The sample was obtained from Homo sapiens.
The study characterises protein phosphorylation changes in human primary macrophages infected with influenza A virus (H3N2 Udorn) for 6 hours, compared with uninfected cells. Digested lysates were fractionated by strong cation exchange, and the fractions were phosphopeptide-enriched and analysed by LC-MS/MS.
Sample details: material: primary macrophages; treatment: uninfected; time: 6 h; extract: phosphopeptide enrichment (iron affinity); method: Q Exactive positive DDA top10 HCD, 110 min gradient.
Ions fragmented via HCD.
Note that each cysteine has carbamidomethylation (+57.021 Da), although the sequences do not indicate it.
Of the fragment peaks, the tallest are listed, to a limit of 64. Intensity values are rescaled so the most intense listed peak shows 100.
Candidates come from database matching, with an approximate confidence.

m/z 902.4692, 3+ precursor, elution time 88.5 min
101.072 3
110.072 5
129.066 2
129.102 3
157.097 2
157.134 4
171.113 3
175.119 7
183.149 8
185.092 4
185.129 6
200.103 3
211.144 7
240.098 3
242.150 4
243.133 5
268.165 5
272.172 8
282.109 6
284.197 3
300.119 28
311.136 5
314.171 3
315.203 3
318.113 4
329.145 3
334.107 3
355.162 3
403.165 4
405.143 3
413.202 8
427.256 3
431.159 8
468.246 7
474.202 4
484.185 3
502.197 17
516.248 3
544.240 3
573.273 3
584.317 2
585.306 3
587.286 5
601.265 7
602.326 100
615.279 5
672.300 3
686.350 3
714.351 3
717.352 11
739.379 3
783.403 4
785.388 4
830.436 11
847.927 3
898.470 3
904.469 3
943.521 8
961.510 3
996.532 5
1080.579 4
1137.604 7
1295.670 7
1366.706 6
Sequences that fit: {"LPSDMAVALLEAQAGTGHIIDPATSAR": "99%"}
Modifications: none | Formula: C116H193N33O39S | Mass error: +0.1 ppm | Cleavages seen: 18 of 26 | Protein: Plectin (PLEC, Q15149) | Position in protein: 3186-3212 | Order not shown by the fragments: L1-P2, S3-D4, A12-Q13, G15-T16, P22-A26
Labelled peaks:
* 101.072 = imm(Q)
* 110.072 = imm(H)
* 129.066 = AG internal
* 157.097 = PS-CO internal
* 157.134 = AL-CO internal
* 171.113 = AV internal
* 175.119 = y1
* 183.149 = a2
* 185.092 = PS internal
* 185.129 = AL internal
* 200.103 = AQ internal
* 211.144 = b2
* 242.150 = AVA internal
* 243.133 = LE internal
* 282.109 = PSD-H2O internal
* 284.197 = VAL internal
* 300.119 = PSD internal
* 311.136 = EAQ-H2O internal
* 314.171 = LEA internal
* 318.113 = DMA internal
* 329.145 = EAQ internal
* 334.107 = SDM internal
* 405.143 = SDMA internal
* 413.202 = b4
* 427.256 = ALLE internal
* 431.159 = PSDM internal
* 502.197 = PSDMA internal
* 516.248 = a5
* 544.240 = b5
* 584.317 = y6-H2O
* 587.286 = a6
* 601.265 = PSDMAV internal
* 602.326 = y6
* 615.279 = b6
* 686.350 = a7
* 714.351 = b7
* 717.352 = y7
* 739.379 = y15-NH3^2
* 783.403 = y16^2
* 785.388 = b8
* 830.436 = y8
* 847.927 = y17^2
* 898.470 = b9
* 904.469 = y18^2
* 943.521 = y9
* 996.532 = y20^2
* 1080.579 = y10
* 1137.604 = y11
* 1295.670 = y13
* 1366.706 = y14